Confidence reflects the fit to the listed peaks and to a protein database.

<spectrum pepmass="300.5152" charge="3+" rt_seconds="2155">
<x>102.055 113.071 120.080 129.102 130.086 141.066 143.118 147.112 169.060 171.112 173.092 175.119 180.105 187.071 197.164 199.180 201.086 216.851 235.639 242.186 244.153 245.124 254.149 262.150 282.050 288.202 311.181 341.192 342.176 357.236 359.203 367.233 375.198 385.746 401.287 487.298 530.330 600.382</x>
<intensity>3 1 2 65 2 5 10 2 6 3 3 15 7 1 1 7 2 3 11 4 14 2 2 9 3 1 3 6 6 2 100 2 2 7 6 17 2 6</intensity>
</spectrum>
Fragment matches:
mz,ion
175.119,y1 +R
262.150,y2 +S
359.203,y3 +P
180.105,y3(2+)
487.298,y4 +K
244.153,y4(2+)
600.382,y5 +I
357.236,y6(2+) +L
385.746,y7(2+) +G
187.071,b2 +EG
245.124,y2-NH3
341.192,y3-H2O
342.176,y3-NH3
235.639,y4-NH3(2+)
169.060,b2-H2O
311.181,b6-NH3(2+)
102.055,a1
143.118,int GL-CO
171.112,int GL
242.186,int IK
Likeliest peptide: EGLIKPSR - confident
Elemental formula: C39H70N12O12; Error: +0.2 ppm; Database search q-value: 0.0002; Measured neutral mass: 898.524 Da

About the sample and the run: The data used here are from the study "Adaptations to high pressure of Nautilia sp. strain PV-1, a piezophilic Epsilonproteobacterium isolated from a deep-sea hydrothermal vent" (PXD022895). Taxon: Nautilia sp. PV-1. Experimental condition: strain: PV-1; material: cells; genome: NZ_CP026530. enzyme=trypsin. MS used: Q Exactive HF.